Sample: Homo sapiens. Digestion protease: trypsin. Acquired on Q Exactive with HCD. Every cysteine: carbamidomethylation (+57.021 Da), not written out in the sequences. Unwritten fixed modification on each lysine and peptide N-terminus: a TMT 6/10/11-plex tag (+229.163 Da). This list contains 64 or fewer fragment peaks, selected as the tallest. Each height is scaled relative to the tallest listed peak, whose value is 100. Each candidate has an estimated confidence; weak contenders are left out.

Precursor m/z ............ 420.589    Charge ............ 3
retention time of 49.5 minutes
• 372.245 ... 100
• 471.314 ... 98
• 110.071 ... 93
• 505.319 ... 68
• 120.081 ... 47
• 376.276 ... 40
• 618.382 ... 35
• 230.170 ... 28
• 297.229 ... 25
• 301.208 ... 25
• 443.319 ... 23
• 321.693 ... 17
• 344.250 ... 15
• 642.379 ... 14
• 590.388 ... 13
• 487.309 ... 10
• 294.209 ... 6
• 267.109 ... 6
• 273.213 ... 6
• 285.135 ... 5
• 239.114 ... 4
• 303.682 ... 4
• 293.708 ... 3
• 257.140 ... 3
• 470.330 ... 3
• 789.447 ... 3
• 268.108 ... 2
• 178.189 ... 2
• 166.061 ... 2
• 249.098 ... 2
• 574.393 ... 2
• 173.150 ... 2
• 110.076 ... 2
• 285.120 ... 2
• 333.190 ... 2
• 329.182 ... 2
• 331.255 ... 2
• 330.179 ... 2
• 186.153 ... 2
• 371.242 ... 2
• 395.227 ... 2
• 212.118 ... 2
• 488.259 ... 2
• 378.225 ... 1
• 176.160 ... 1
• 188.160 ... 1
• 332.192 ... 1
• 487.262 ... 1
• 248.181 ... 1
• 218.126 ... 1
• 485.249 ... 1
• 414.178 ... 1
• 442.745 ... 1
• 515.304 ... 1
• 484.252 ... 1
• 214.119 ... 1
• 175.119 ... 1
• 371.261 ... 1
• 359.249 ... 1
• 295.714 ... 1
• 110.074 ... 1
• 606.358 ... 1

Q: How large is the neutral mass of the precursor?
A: Using (m/z − 1.00728) × 3, the mass is 1258.745 Da.

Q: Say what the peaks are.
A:
110.071	imm(H)
120.081	imm(F)
230.170	cleaved tag
239.114	internal HE-CO
249.098	internal HE-H2O
257.140	internal FH-CO
267.109	internal HE
273.213	a1
285.135	internal FH
301.208	b1
321.693	y3++
344.250	a2
359.249	y1-NH3
372.245	b2
376.276	y1
378.225	b5++
395.227	y4++
414.178	internal FHE
442.745	b6++
443.319	a3
471.314	b3
487.309	y2-H2O
505.319	y2
590.388	a4
618.382	b4
642.379	y3
789.447	y4

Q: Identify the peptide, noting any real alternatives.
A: AAVFHEK [99%]

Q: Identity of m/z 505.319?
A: The peak at m/z 505.319 is y2: the last 2 residues (EK), charge 1+.

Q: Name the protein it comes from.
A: Collagen alpha-2(VI) chain (COL6A2, P12110), residues 994 to 1000.

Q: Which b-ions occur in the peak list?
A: b1, b2, b3, b4, b5 and b6.

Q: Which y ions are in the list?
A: y1, y2, y3 and y4.